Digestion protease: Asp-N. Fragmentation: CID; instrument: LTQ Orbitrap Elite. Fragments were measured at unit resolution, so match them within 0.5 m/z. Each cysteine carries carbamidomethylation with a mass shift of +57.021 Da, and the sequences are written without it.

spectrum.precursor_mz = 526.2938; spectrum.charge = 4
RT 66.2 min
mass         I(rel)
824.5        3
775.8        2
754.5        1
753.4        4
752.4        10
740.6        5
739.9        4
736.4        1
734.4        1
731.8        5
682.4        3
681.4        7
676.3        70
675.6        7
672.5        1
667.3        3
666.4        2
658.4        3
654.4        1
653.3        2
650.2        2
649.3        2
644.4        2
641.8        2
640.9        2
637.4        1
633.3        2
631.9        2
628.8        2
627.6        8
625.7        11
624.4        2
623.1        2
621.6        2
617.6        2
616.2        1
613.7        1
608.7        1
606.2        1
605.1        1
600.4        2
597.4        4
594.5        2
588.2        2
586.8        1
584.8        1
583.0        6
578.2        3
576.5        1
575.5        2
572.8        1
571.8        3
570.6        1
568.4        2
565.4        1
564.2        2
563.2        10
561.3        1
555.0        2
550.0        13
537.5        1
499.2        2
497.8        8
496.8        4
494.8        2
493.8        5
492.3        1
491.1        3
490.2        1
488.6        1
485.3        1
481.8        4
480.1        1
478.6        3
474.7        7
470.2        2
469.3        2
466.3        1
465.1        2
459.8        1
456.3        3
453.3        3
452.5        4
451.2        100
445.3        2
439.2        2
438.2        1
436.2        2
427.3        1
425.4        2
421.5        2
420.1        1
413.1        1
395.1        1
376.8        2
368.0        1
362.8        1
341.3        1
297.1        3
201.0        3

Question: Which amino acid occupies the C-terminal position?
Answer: Alanine (A)

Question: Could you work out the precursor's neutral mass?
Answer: 2101.146 Da, the result of (m/z minus 1.00728) times 4.

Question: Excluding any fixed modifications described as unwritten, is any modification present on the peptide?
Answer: Nope.

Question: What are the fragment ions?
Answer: 578.2 = y5; 563.2 = y10^2+; 627.6 = y11^2+ +E; 676.3 = y12^2+ +P; 451.2 = y12^3+; 739.9 = y14^2+ +GA; 550.0 = y16^3+ +PA; 625.7 = y18^3+ +KV; 456.3 = b4; 681.4 = b7 +PAG; 752.4 = b8 +A; 682.4 = b7 iso1; 753.4 = b8 iso1

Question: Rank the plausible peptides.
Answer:
1. DIKVPAGAPEGYRIGFRGKA - 0.99